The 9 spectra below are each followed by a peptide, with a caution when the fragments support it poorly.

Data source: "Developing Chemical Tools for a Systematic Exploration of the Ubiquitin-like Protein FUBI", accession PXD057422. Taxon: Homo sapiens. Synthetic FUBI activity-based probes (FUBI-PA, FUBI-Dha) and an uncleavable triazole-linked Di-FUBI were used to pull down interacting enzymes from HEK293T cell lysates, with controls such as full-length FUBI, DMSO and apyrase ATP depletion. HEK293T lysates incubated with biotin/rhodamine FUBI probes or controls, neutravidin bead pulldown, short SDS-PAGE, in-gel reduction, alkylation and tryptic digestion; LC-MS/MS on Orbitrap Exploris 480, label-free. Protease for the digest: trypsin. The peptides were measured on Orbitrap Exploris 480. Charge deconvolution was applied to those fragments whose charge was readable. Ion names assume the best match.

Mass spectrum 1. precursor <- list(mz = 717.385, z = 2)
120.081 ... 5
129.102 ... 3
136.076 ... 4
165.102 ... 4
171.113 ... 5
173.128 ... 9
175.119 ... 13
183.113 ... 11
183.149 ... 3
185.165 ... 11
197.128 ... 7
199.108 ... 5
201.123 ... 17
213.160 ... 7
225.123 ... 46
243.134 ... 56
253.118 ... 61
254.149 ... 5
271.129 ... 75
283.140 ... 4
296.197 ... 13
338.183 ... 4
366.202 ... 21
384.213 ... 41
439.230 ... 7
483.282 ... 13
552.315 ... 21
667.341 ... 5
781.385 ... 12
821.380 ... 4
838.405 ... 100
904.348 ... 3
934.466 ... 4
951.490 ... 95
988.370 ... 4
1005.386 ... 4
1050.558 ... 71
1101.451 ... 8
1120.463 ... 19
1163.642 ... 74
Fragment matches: immonium Y (136.076); int IG (171.113); y1 (175.119); int IV-CO (185.165); int IV (213.160); a2 (243.134); b2-H2O (253.118); b2 (271.129); y2 (338.183); b3-H2O (366.202); b3 (384.213); y3 (439.230); b4 (483.282); y4 (552.315); y5 (667.341); y6 (781.385); y7-NH3 (821.380); y7 (838.405); y8-NH3 (934.466); y8 (951.490); y9 (1050.558); y10 (1163.642)
ID: (+42.01)-DIIVIGNDITYR
Match probability: 60%

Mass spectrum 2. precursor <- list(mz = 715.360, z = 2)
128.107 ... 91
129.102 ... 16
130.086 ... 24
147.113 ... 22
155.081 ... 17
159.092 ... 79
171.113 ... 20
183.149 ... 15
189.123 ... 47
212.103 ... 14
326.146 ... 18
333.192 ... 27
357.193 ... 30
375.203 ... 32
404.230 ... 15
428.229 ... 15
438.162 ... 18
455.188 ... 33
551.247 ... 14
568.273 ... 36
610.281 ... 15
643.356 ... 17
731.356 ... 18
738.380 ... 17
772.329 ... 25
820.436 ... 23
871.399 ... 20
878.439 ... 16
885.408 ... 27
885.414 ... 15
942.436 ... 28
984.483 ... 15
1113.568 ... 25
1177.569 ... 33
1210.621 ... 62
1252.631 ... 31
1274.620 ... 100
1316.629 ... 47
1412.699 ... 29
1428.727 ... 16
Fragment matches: a1 (128.107); y1-H2O (129.102); y1-NH3 (130.086); y1 (147.113); immonium W (159.092); int PGG (212.103); int PGGN (326.146); y2 (333.192); int VAW (357.193); y3 (404.230); int PGGNE (455.188); int PGGNEI (568.273); b6 (610.281); y6-CH4SO (643.356); y7 (820.436); y11-CH4SO (1113.568); y11 (1177.569); y12-CH4SO (1210.621); y12 (1274.620)
ID: (+42.01)-LPGGNEIGM(+15.99)VAWK
Match probability: 85%
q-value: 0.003
Protein's organism: Homo sapiens
Order taken from the database: G3-E6, I7-V10

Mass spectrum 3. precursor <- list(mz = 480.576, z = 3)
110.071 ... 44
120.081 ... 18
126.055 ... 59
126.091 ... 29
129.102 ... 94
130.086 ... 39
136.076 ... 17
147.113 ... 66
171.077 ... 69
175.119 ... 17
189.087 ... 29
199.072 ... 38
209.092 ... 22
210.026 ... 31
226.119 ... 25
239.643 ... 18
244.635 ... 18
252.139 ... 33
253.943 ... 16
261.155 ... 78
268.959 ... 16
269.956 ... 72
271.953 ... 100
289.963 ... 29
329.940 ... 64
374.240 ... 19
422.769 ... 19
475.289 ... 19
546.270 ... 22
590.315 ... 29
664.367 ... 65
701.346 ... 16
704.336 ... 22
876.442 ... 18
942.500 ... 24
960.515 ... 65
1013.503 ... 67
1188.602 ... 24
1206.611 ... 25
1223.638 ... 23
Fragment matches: immonium H (110.071); y1-H2O (129.102); y1-NH3 (130.086); y1 (147.113); a2 (189.087); b2-H2O (199.072); y2 (261.155); y3 (374.240); y4 (475.289); b5-H2O (546.270); y5 (590.315); y6-NH3 (701.346); b7-H2O (704.336); y8 (876.442); y9 (1013.503); y11-NH3 (1206.611); y11 (1223.638)
ID: ESPLHGTQN(+0.98)TINK
Match probability: 98%
Protein's organism: Gallus gallus
Order taken from the database: E1-S2, P3-L4, G6-Q8

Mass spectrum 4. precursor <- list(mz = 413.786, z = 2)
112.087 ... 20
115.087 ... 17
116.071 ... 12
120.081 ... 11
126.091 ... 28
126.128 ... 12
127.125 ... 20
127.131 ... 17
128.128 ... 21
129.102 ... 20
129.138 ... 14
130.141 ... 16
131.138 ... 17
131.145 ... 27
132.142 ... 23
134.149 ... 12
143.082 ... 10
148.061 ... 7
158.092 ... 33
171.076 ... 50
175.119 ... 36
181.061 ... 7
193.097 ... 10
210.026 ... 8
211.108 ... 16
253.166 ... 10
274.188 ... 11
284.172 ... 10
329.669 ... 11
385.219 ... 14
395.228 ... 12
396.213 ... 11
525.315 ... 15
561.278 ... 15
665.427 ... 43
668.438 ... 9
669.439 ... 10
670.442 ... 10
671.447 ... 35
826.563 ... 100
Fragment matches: immonium K(ac)-NH3 (126.091); y1-H2O (129.102)
ID: K(+42.01)LPKGLK via the M+1 peak
Match probability: 15%
Could also be: KLPK(+42.01)GLK via the M+1 peak [10%]

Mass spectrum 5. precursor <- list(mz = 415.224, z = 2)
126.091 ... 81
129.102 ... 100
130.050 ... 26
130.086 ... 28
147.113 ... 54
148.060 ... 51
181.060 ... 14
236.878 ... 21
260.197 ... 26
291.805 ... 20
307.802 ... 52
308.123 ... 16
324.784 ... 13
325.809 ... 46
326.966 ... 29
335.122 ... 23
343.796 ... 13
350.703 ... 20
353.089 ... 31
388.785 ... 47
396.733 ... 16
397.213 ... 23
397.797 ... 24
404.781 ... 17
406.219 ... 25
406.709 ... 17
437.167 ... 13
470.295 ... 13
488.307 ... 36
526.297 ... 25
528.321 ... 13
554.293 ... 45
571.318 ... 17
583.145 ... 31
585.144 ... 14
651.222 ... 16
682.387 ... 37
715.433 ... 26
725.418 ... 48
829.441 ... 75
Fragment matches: y1-H2O (129.102); y1-NH3 (130.086); y1 (147.113); y2 (260.197); precursor-NH3^2 (406.219); y4-H2O (470.295); y4 (488.307); y6-NH3 (682.387)
ID: EPNDLLK via the M+1 peak
Match probability: 35%
Could also be: K(+42.01)LEDGPK via the M+1 peak [5%]

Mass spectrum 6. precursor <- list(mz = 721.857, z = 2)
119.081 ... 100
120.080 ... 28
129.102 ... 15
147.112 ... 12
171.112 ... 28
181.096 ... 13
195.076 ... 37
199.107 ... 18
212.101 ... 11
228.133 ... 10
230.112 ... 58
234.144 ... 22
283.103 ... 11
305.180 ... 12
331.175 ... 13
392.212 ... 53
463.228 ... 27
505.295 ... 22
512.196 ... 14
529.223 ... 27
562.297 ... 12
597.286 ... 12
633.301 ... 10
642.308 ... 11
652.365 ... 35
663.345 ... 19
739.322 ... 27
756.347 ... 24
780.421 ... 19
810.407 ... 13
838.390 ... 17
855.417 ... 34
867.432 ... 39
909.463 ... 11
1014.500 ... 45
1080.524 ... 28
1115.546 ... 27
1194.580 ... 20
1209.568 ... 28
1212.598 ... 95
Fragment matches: no assignments
ID: not identified

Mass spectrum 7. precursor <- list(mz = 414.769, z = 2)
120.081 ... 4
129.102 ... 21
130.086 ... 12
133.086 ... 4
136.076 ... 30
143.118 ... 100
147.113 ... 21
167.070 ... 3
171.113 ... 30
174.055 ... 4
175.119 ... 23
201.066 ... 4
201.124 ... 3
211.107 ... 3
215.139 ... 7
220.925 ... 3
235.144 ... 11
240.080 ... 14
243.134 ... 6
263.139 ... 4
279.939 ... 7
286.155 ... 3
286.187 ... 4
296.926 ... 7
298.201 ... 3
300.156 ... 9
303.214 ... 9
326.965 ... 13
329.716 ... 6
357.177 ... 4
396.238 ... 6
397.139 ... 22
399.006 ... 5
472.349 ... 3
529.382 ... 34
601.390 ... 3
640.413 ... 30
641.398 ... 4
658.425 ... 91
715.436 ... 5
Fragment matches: no assignments
ID: no peptide assigned

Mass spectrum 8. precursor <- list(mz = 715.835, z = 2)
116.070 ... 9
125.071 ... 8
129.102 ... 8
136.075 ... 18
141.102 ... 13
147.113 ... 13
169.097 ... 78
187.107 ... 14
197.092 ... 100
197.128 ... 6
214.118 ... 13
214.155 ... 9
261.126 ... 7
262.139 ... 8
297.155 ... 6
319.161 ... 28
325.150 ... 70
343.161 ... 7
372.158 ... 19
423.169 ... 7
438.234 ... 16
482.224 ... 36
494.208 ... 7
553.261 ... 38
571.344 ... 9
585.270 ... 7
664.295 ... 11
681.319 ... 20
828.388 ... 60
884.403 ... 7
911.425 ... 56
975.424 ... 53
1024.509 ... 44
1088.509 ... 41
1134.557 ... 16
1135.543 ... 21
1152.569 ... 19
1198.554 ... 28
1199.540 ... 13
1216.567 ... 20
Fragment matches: a1 (116.070); y1-H2O (129.102); immonium Y (136.075); y1 (147.113); a2 (187.107); b2-H2O (197.092); int IM(+15.99) (261.126); y2 (262.139); y3 (319.161); b3-H2O (325.150); b3 (343.161); int M(+15.99)FQ (423.169); b4-H2O (438.234); y4 (482.224); int M(+15.99)FQA (494.208); y5 (553.261); b5-H2O (585.270); y6-NH3 (664.295); y6 (681.319); y7 (828.388); y8-CH4SO (911.425); y8 (975.424); y9-CH4SO (1024.509); y9 (1088.509); y10-CH4SO (1152.569); y10-H2O (1198.554); y10-NH3 (1199.540); y10 (1216.567)
ID: (+42.01)-TAQIM(+15.99)FQAYGDK
Match probability: 45%

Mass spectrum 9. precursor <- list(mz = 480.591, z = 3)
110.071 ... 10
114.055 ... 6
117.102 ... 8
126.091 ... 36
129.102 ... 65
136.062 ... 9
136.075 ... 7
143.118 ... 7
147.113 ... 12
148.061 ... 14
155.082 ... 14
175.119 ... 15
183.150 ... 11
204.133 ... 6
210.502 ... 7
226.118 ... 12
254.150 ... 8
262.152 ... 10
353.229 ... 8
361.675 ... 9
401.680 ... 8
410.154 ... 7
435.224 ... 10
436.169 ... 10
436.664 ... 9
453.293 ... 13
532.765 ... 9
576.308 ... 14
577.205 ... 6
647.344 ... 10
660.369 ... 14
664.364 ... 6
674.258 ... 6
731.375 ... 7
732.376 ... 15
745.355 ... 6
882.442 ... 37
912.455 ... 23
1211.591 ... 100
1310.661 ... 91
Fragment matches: immonium Y (136.075); y1 (175.119); y9^2 (532.765); y7 (745.355); y10 (1211.591); y11 (1310.661)
ID: KVFYREGAQANR via the M+1 peak
Match probability: 80%